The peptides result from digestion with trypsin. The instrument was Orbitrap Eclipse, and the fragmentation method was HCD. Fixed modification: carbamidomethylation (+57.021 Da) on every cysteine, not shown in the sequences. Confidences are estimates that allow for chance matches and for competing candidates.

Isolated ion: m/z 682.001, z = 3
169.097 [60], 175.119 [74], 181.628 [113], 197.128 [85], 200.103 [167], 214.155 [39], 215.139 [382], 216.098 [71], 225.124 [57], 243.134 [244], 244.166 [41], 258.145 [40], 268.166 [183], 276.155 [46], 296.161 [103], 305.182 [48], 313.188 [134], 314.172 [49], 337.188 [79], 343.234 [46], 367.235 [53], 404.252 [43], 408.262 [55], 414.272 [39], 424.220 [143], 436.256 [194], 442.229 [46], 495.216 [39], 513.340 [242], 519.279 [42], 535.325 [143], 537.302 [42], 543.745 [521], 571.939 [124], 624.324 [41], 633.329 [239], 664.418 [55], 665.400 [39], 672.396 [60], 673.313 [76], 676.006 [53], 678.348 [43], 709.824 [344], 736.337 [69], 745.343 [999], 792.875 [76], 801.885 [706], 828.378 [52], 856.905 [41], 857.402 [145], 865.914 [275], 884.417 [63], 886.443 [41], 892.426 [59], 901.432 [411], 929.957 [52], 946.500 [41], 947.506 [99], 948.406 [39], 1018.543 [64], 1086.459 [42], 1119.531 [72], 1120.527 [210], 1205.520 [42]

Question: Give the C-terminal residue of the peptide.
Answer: K, lysine.

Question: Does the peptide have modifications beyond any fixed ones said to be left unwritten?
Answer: Negative.

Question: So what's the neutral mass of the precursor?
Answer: 2042.981 Da, calculated as (m/z − 1.00728) × 3.

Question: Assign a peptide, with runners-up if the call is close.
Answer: ELAQIAGRPTEDEDDKEK
Estimated confidence: 99%
Next best: none close

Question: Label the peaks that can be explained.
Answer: 276.155: y2, 404.252: y3, 519.279: y4, 1205.520: y10, 709.824: y12(2+), 745.343: y13(2+), 801.885: y14(2+), 865.914: y15(2+), 901.432: y16(2+), 243.134: b2, 314.172: b3, 442.229: b4, 258.145: y2-H2O, 736.337: y13-H2O(2+), 792.875: y14-H2O(2+), 856.905: y15-H2O(2+), 857.402: y15-NH3(2+), 892.426: y16-H2O(2+), 225.124: b2-H2O, 296.161: b3-H2O, 424.220: b4-H2O, 537.302: b5-H2O, 215.139: a2, 200.103: internal-AQ, 313.188: internal-LAQ